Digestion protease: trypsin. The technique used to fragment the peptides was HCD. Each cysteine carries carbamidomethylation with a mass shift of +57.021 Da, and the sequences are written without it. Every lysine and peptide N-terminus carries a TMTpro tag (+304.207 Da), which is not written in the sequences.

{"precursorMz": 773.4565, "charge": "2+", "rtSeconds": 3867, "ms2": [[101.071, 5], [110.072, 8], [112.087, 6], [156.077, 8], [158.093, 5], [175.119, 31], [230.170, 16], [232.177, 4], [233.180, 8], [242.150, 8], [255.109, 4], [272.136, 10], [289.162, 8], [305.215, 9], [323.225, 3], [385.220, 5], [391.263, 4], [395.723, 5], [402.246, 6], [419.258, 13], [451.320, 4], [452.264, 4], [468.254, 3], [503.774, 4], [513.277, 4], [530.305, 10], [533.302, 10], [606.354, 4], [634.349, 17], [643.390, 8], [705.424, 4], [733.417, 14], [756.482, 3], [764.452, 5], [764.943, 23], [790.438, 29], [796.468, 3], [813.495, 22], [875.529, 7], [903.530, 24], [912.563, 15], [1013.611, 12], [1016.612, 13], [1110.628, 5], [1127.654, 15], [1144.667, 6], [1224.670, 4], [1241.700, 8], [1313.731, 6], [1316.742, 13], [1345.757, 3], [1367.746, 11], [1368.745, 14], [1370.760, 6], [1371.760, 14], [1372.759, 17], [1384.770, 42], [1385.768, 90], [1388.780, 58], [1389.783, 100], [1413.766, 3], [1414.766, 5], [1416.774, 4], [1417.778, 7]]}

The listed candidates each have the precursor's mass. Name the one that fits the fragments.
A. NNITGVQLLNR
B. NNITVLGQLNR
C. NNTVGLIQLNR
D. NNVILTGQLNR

Choice C (NNTVGLIQLNR). Matched b and y ions by option: 10 for A, 10 for B, 17 for C and 10 for D.

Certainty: near certain
Ions assigned: 101.07 = Q immonium, 112.09 = R-NH3 immonium, 158.09 = y1-NH3, 175.12 = y1, 272.14 = y2-NH3, 289.16 = y2, 305.22 = whole tag, 385.22 = y3-NH3, 391.26 = a1, 402.25 = y3, 419.26 = b1, 513.28 = y4-NH3, 530.31 = y4, 533.30 = b2, 606.35 = a3, 634.35 = b3, 643.39 = y5, 705.42 = a4, 733.42 = b4, 764.45 = precursor-H2O²⁺, 764.94 = precursor-NH3²⁺, 790.44 = b5, 796.47 = y7-NH3, 813.50 = y7, 875.53 = a6, 903.53 = b6, 912.56 = y8, 1013.61 = y9, 1016.61 = b7, 1110.63 = y10-NH3, 1127.65 = y10, 1144.67 = b8